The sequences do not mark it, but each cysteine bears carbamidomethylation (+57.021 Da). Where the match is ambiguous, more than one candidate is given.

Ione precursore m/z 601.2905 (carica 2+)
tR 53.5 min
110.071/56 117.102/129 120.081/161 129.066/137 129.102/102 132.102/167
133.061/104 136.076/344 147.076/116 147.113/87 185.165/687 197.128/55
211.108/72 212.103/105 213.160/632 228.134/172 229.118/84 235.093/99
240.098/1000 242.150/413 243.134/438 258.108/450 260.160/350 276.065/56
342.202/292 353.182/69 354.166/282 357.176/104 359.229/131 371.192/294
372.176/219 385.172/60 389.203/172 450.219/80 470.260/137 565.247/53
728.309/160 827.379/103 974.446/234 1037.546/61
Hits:
1. VQFVYDSSEK: 0.99
Modifications: none; Formula: C54H80N12O19; Monoisotopic mass: 1200.5663 Da; Precursor mass error: +0.1 ppm; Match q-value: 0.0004; Neutral mass: 1200.566 Da; Order not fixed by the main ion series: V1-Q2, S7-E9
Assigned peaks: Imm-Y at 136.076 | y8+ at 974.446 | b2+ at 228.134 | Imm-F at 120.081 | y6+ at 728.309 | y7+ at 827.379 | y1-H2O+ at 129.102 | y1+ at 147.113 | y4+ at 450.219 | b2-NH3+ at 211.108 | y5+ at 565.247

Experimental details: organism=Bos taurus. Sample conditions: material: rod outer segment membranes. Protein digestion was performed with trypsin. Spectra were recorded on Orbitrap Exploris 480 using HCD fragmentation.